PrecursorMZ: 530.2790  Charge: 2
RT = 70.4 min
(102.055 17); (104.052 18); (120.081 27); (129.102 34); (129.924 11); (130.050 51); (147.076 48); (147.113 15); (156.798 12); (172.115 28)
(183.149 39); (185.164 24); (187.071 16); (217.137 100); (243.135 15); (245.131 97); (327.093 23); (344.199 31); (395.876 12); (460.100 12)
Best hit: MIVILDNGGQ
Assignment confidence: 50%
Runners-up: none
Observed mass: 1058.543 Da
Ions assigned:
a2: 217.137
b2: 245.131
y1-NH3: 130.050
y1: 147.076
b3: 344.199
imm M: 104.052
y2-NH3: 187.071

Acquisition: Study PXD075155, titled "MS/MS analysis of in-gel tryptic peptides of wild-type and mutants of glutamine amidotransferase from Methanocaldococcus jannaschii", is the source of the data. Sample organism: Methanocaldococcus jannaschii. Sample conditions: material: purified recombinant glutamine amidotransferase, in-gel tryptic peptides; genotype: D110N substitution. Proteolytic enzyme: trypsin. Instrument for these spectra: Q Exactive HF.